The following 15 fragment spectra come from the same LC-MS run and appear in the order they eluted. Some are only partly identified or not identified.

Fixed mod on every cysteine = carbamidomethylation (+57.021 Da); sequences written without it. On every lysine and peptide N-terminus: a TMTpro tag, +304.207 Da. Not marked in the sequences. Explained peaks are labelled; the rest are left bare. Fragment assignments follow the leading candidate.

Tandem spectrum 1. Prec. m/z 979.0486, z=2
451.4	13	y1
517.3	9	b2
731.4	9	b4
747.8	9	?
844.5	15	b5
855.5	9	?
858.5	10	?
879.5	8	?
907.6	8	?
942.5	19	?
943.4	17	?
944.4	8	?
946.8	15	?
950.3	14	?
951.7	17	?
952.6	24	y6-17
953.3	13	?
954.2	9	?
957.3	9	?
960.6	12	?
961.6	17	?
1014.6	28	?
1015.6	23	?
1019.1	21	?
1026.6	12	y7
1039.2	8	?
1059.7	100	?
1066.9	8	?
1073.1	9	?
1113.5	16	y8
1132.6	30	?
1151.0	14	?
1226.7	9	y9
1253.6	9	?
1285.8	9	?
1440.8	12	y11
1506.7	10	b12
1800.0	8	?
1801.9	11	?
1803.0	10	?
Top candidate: PDTLLSGSTSGWK (confidence 90%)
Monoisotopic mass: 1956.0813 Da | Error: +0.7 ppm | Protein: Dehydrogenase/reductase SDR family member 11 (DHRS11, Q6UWP2)

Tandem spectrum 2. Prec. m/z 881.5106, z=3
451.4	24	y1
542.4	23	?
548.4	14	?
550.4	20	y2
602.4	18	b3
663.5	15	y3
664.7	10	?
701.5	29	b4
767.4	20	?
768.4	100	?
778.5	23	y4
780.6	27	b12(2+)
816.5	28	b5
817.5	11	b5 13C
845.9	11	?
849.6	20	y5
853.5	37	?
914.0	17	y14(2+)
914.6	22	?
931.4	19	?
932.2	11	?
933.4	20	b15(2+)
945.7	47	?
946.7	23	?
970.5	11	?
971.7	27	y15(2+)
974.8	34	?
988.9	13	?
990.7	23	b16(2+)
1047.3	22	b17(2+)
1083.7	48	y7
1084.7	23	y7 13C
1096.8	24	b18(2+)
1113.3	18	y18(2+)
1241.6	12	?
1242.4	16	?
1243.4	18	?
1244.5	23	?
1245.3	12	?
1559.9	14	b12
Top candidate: ILAVN[Deamidated]GQSIINMPHADIVK (confidence 98%)
Monoisotopic mass: 2641.5122 Da | Error: -0.9 ppm | Protein: Membrane-associated guanylate kinase, WW and PDZ domain-containing protein 2 (MAGI2, Q86UL8)

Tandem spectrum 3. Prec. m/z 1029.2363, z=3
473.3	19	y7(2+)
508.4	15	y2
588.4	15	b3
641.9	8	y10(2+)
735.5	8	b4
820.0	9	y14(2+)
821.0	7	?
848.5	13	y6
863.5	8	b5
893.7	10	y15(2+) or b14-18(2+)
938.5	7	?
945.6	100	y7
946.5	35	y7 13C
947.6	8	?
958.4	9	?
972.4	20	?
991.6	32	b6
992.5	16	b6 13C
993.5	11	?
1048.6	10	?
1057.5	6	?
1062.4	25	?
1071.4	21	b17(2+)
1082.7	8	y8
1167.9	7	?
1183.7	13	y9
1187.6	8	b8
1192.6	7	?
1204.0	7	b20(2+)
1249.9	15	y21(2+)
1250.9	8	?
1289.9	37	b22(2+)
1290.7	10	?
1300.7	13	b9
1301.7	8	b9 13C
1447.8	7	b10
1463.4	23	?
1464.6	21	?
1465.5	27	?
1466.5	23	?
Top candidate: PSVFQQPVIFLGADVTHPPAGDGK (confidence 99%)
Monoisotopic mass: 3084.6894 Da | Error: -0.7 ppm

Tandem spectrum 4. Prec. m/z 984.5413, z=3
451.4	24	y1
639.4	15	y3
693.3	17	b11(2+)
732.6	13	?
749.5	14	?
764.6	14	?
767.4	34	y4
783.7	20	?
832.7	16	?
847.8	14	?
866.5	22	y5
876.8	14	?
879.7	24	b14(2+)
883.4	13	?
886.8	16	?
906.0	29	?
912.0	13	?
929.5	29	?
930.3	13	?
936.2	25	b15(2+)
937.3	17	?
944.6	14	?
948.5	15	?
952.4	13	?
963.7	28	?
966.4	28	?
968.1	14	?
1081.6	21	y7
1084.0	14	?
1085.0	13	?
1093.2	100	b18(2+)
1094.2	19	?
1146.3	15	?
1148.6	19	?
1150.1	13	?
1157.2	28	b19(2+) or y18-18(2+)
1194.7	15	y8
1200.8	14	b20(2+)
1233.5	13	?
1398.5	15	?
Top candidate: TASGPQLNAQLEGWLSQVQSTK (confidence 90%)
Monoisotopic mass: 2950.6009 Da | Error: +0.4 ppm | Protein: Protein MEMO1 (MEMO1, Q9Y316)

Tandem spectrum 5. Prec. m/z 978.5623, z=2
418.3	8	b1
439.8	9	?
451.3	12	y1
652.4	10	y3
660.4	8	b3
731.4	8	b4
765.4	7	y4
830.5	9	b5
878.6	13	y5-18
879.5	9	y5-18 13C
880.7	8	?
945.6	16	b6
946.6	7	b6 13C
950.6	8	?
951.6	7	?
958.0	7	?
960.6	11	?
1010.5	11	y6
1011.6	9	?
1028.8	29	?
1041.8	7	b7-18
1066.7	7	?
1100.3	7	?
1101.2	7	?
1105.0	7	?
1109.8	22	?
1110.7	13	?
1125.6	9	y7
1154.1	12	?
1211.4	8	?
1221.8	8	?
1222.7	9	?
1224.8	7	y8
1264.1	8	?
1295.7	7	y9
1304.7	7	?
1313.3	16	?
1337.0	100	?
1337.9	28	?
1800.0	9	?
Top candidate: LIEAVDNMLSNK picked at isotope +1 (confidence 99%)
Monoisotopic mass: 1954.1054 Da | Protein: EH domain-containing protein 4 (EHD4, Q9H223)

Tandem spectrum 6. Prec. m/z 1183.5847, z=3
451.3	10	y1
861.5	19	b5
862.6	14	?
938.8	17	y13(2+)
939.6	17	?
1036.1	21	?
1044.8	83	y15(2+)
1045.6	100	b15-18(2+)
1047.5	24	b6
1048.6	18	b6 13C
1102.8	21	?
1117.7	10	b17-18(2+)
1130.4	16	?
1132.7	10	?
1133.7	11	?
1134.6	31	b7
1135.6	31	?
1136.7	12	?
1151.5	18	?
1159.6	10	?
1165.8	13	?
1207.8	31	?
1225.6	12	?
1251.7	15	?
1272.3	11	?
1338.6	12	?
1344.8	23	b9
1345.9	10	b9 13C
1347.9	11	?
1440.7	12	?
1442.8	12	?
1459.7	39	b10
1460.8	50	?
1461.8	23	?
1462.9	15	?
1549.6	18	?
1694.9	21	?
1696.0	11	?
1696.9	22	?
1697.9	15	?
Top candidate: LLCVAWSPLDPDCIYSGADDFCVHK picked at isotope +2 (confidence 90%)
Monoisotopic mass: 3545.7279 Da | Protein: Gem-associated protein 5 (GEMIN5, Q8TEQ6)

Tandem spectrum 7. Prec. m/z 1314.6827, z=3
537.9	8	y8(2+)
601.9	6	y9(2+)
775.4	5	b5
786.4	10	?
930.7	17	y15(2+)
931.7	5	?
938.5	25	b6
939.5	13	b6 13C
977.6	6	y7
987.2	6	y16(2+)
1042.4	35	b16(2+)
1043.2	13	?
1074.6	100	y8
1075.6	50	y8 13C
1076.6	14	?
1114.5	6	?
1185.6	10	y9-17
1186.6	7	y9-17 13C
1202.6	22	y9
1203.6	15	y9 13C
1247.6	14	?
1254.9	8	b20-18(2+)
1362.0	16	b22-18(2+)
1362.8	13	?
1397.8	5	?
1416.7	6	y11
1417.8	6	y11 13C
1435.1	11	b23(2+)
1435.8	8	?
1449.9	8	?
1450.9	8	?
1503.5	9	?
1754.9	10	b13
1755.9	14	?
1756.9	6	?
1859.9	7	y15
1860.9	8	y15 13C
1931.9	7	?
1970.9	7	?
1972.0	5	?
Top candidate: LGDNAYPFTLQMVTNLPCSVTLQPGPEDAGK (confidence 90%)
Monoisotopic mass: 3941.0200 Da | Error: +1.6 ppm | Protein: Arrestin-C (ARR3, P36575)

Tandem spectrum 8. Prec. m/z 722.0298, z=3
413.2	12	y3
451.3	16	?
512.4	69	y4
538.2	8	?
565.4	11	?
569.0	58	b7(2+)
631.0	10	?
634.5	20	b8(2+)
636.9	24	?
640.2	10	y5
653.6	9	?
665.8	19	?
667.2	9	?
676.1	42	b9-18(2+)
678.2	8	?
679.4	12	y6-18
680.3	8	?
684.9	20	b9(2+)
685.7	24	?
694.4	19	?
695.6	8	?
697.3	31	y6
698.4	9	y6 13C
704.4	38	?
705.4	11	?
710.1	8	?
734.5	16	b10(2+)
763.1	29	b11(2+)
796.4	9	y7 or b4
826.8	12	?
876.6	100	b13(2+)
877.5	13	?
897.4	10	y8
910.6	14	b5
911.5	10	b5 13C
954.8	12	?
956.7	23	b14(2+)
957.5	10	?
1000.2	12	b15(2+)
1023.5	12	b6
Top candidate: QEAYNLLMTVGQVCSF (confidence 99%)
Monoisotopic mass: 2163.0665 Da | Error: +0.5 ppm | Protein: Ras GTPase-activating protein 1 (RASA1, P20936)

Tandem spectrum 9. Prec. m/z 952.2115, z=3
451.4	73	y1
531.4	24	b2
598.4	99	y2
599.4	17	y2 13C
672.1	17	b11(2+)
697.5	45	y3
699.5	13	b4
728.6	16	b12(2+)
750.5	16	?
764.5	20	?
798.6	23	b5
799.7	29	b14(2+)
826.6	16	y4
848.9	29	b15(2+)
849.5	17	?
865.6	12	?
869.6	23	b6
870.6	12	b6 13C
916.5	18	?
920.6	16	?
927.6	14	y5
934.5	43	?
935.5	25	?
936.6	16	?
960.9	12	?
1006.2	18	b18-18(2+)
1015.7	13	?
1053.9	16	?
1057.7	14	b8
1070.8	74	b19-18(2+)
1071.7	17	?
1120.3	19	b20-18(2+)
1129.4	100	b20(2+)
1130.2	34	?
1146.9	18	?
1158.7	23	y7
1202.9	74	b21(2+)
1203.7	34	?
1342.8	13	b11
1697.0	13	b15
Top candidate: IIPAVASTN[Deamidated]AVIAAVCATEVFK (confidence 90%)
Monoisotopic mass: 2853.6171 Da | Error: -1.6 ppm | Protein: NEDD8-activating enzyme E1 catalytic subunit (UBA3, Q8TBC4)

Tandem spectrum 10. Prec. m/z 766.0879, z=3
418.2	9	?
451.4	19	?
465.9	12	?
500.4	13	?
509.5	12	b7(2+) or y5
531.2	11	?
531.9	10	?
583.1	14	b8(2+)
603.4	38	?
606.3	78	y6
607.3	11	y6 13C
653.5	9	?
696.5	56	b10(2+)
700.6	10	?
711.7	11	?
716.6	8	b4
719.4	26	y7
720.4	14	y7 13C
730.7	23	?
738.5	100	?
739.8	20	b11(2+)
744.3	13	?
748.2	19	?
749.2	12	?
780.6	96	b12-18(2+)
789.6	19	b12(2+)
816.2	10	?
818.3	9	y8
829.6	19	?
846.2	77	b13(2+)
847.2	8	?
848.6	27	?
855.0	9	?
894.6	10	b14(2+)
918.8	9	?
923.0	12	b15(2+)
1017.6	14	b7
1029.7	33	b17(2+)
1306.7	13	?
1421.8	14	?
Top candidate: QALVDSVFQVSVLPGNVGY (confidence 90%)
Monoisotopic mass: 2295.2435 Da | Error: -0.7 ppm | Protein: Retinol-binding protein 3 (RBP3, P10745)

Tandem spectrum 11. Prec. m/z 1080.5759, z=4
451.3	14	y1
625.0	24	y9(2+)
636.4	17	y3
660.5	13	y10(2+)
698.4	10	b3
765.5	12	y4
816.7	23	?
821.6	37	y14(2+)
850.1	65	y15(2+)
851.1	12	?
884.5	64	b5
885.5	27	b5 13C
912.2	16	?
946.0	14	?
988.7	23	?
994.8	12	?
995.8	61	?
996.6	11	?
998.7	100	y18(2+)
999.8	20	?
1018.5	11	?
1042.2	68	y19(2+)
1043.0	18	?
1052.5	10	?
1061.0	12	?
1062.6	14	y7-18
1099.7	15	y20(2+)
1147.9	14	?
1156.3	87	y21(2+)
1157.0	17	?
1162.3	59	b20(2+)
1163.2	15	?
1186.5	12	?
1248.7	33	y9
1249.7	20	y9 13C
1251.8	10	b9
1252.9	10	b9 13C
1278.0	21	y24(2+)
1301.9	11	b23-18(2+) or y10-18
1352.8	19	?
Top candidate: FFVSVPGNVLATLN[Deamidated]GSVLDSPAEGPGPAAPASEVEGQK picked at isotope +1 (confidence 80%) or FFVSVPGN[Deamidated]VLATLNGSVLDSPAEGPGPAAPASEVEGQK picked at isotope +1 (confidence 10%)
Protein: C-Jun-amino-terminal kinase-interacting protein 3 (MAPK8IP3, Q9UPT6)

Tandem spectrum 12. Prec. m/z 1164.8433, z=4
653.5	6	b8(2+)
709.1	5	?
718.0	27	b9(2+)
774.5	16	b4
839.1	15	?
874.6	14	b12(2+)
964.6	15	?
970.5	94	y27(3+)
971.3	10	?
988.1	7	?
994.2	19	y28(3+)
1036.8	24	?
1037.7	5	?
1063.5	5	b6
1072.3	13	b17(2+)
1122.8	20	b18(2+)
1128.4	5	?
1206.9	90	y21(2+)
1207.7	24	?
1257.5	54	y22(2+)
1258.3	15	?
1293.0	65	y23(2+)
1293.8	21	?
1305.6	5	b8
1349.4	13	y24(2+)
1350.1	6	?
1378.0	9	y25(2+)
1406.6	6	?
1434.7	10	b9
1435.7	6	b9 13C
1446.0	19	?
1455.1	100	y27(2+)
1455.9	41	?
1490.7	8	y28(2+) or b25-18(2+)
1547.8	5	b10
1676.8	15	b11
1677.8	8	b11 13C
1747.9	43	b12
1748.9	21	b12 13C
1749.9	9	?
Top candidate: LLDQCENQELEAPGGIATPPVYGQLLALYLLHNDMNNAR picked at isotope +1 (confidence 20%) or LLDQCENQELEAPGGIATPPVYGQLLALYLLHNDMN[Deamidated]NAR (confidence 15%) or LLDQCENQELEAPGGIATPPVYGQLLALYLLHNDMNN[Deamidated]AR (confidence 15%) or LLDQCENQELEAPGGIATPPVYGQLLALYLLHN[Deamidated]DMNNAR (confidence 15%)

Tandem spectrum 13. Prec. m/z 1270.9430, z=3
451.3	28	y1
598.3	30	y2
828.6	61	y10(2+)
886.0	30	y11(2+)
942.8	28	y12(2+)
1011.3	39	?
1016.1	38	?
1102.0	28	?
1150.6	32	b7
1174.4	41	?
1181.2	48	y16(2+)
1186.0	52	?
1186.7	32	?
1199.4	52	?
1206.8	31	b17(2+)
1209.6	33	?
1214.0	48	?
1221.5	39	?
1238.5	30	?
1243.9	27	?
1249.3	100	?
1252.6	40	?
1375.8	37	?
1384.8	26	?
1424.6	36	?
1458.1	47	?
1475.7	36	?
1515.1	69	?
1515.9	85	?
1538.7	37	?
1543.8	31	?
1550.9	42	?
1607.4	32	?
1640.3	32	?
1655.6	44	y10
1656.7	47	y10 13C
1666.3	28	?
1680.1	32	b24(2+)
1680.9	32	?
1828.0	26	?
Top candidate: NLPDMM[Oxidation]QLWSEIFNN[Deamidated]PCFEEEEHFK picked at isotope +1 (confidence 45%) or NLPDM[Oxidation]MQLWSEIFNNPCFEEEEHFK picked at isotope +2 (confidence 20%) or NLPDMM[Oxidation]QLWSEIFNNPCFEEEEHFK picked at isotope +2 (confidence 10%)

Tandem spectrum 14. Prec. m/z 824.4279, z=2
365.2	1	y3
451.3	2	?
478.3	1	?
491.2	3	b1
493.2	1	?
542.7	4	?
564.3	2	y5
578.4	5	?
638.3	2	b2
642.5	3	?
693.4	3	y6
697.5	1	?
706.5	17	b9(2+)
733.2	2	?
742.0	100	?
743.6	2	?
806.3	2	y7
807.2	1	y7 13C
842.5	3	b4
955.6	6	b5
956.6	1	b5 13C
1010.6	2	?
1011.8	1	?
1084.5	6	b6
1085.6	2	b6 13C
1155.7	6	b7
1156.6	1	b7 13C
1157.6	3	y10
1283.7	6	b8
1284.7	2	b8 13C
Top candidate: WFGFLEAQQAF (confidence 99%)
Monoisotopic mass: 1646.8418 Da | Error: -0.3 ppm | Protein: Bifunctional glutamate/proline--tRNA ligase (EPRS1, P07814)

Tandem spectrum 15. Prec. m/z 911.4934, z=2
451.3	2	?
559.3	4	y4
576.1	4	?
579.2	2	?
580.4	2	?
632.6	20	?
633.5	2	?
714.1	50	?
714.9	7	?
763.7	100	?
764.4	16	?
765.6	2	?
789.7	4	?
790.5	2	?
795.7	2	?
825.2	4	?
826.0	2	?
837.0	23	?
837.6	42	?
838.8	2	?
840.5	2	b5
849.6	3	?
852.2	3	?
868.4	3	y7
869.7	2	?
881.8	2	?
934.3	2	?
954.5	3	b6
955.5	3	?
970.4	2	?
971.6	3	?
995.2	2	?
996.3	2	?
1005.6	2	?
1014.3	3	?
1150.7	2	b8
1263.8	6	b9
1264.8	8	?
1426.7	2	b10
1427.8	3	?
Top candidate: SATIYNPVIYVFM (confidence 90%)
Monoisotopic mass: 1820.9707 Da | Error: +0.8 ppm

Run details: The sample was obtained from Homo sapiens. The sample: material: retina (macular punch inferior to fovea); mixed in multiplex: post-mortem interval 12 h and 18 h, 7 donors; fraction: high pH fraction 32% acetonitrile. Enzyme used for proteolysis: trypsin. Setup: Orbitrap Eclipse, CID. Fragments were measured at unit resolution, so match them within 0.5 m/z.